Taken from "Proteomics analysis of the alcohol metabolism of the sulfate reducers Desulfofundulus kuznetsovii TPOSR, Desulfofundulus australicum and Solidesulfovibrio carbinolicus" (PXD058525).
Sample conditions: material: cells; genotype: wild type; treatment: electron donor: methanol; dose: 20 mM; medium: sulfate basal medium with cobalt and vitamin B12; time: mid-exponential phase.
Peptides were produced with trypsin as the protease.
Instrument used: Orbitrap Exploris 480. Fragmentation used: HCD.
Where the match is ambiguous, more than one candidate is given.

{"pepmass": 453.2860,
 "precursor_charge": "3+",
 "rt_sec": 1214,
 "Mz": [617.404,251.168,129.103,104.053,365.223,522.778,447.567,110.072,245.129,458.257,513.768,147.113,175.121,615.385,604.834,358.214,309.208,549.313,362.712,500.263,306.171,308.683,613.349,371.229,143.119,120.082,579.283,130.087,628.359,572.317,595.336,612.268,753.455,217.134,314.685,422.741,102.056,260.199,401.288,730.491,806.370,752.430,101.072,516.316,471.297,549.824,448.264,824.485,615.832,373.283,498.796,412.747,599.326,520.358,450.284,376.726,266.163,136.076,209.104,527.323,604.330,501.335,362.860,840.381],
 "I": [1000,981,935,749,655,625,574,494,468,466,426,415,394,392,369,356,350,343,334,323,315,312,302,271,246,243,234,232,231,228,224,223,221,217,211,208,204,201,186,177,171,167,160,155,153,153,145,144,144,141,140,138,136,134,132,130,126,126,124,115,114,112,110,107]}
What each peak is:
147.113 y1+ +K
260.199 y2+ +L
373.283 y3+ +I
520.358 y4+ +F
617.404 y5+ +P
309.208 y5++
730.491 y6+ +I
615.385 y10++
500.263 b4+
628.359 b5+ +K
314.685 b5++
371.229 b6++ +I
549.824 b9++ +PFI
129.103 y1-H2O+
130.087 y1-NH3+
306.171 b5-NH3++
362.712 b6-NH3++
358.214 internal IPF
450.284 internal AHKI
471.297 internal IPFI
110.072 Imm-H
120.082 Imm-F
136.076 Imm-Y
First choice: KYAHKIPFILK
Assignment confidence: 99%
Elemental formula: C68H108N16O13
Mass error: +5.9 ppm
Intensity explained: 39%
Cleavages seen: 8 of 10
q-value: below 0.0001
Protein match: fructose-bisphosphate aldolase (C3Y92_01955, A0A4P6HJS8)
Position in protein: 123-133
Neutral mass: 1356.836 Da